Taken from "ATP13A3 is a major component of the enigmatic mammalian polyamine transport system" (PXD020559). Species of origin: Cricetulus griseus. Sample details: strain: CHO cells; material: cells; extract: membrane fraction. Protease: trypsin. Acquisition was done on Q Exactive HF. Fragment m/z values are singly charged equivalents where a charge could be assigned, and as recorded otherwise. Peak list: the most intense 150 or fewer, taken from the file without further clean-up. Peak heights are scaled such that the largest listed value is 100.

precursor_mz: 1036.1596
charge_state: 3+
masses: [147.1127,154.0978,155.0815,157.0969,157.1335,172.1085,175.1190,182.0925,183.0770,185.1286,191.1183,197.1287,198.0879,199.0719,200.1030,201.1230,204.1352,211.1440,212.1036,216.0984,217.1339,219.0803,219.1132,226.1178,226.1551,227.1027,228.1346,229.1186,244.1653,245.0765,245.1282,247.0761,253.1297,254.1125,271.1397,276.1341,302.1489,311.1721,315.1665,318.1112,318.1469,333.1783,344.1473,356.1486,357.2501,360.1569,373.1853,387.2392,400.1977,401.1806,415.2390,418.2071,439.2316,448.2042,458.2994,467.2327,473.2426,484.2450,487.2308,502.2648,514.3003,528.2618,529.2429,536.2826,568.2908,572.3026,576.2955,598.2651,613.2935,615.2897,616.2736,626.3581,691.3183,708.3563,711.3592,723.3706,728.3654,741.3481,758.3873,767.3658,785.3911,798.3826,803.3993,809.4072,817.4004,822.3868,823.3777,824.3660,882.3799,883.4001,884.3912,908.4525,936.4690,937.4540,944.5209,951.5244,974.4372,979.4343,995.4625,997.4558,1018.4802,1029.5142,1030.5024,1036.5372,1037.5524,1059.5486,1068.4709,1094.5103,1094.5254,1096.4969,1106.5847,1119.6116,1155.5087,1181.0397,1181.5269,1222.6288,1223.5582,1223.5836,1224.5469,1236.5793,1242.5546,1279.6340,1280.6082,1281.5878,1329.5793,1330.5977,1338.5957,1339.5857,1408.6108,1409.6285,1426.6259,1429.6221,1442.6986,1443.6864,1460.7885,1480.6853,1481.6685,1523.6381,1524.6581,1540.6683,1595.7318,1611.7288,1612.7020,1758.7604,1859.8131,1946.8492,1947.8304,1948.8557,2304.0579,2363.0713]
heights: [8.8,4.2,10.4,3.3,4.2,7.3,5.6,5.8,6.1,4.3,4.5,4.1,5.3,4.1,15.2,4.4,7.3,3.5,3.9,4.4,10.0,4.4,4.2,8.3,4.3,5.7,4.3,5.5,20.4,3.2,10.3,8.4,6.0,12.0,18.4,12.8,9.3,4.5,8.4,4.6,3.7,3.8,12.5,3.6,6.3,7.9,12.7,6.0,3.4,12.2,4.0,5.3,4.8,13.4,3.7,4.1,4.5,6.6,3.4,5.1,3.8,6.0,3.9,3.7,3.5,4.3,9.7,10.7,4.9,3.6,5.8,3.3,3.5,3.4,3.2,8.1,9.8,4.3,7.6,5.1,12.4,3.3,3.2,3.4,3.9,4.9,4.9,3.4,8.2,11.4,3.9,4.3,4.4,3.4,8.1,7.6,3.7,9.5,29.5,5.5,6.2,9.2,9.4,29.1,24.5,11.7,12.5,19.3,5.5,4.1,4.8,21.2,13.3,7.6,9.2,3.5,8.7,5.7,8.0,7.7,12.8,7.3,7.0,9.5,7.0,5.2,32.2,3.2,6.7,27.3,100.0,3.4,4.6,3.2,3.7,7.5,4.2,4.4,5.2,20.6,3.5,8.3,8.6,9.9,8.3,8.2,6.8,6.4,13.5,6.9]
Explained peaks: 147.1127 is y1 +K; 204.1352 is y2 +G; 333.1783 is y3 +E; 448.2042 is y4 +D; 576.2955 is y5 +K; 723.3706 is y6 +F; 883.4001 is y7 +C[Carbamidomethyl]; 1068.4709 is y9 +GQ; 1155.5087 is y10 +S; 1242.5546 is y11 +S; 1329.5793 is y12 +S; 1426.6259 is y13 +P; 1540.6683 is y14 +N; 1611.7288 is y15 +A; 1758.7604 is y16 +F; 1859.8131 is y17 +T; 1946.8492 is y18 +S; 2304.0579 is y21 +PFI; 1181.0397 is y22^2 +G; 200.1030 is b2 +QA; 271.1397 is b3 +A; 418.2071 is b4 +F; 803.3993 is b8; 1480.6853 is b28^2; 315.1665 is y3-H2O; 1224.5469 is y11-H2O; 1408.6108 is y13-H2O; 1523.6381 is y14-NH3; 182.0925 is b2-H2O; 183.0770 is b2-NH3; 253.1297 is b3-H2O; 254.1125 is b3-NH3; 400.1977 is b4-H2O; 401.1806 is b4-NH3; 528.2618 is b5-H2O; 529.2429 is b5-NH3; 615.2897 is b6-H2O; 616.2736 is b6-NH3; 728.3654 is b7-H2O; 785.3911 is b8-H2O; 1029.5142 is b10-H2O; 1030.5024 is b10-NH3; 172.1085 is a2; 155.0815 is internal GP; 191.1183 is internal AF-CO; 198.0879 is internal QS-H2O; 201.1230 is internal SL; 212.1036 is internal NP; 216.0984 is internal QS; 217.1339 is internal PF-CO; 219.1132 is internal AF; 245.0765 is internal DE; 245.1282 is internal PF; 276.1341 is internal FQ; 302.1489 is internal GPF
Leading candidate: QAAFQSLGPFISTFANPSSSGQC[Carbamidomethyl]FKDEGK
Certainty: almost certain, 99%
Modifications: carbamidomethylation on C23
Chemical formula: C137H204N36O45S
Monoisotopic mass: 3105.4502 Da
Error: +2.2 ppm
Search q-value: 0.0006
Precursor neutral mass: 3105.457 Da